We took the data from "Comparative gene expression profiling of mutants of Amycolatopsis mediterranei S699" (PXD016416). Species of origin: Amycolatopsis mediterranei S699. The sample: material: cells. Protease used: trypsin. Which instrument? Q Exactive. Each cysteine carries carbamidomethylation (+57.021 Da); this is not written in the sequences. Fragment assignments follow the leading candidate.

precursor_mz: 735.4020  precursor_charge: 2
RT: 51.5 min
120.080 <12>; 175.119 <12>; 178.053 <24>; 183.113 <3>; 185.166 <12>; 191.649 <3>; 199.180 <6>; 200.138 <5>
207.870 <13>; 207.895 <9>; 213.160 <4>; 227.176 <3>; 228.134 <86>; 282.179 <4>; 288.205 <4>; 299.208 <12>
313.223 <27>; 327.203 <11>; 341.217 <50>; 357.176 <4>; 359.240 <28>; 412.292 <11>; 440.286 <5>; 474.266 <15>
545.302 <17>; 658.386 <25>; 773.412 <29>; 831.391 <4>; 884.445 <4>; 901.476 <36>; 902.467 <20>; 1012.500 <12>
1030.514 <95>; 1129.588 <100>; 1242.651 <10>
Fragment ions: y1 +R = 175.119; y2 +L = 288.205; y3 +A = 359.240; y4 +D = 474.266; y5 +A = 545.302; y6 +L = 658.386; y7 +D = 773.412; y8 +Q = 901.476; y9 +E = 1030.514; y10 +V = 1129.588; b3 +GGL = 228.134; b4 +I = 341.217; b5 +V = 440.286; y8-NH3 = 884.445; y9-H2O = 1012.500; a3 = 200.138; a4 = 313.223; a5 = 412.292; int IV-CO = 185.166; int LI-CO = 199.180; int IV = 213.160; int LI = 227.176; int VEQ = 357.176
Leading candidate: GGLIVEQDLADALR
ID confidence: secure, 99%
Formula: C63H108N18O22 | Calculated monoisotopic mass: 1468.7886 Da | Bonds covered: 11 of 13 | From protein: D-3-phosphoglycerate dehydrogenase (RAM_08605, A0A9R0U723) | Protein positions: 236-249 | Species: Amycolatopsis mediterranei | Observed mass: 1468.789 Da | Order not fixed by the main ion series: G1-L3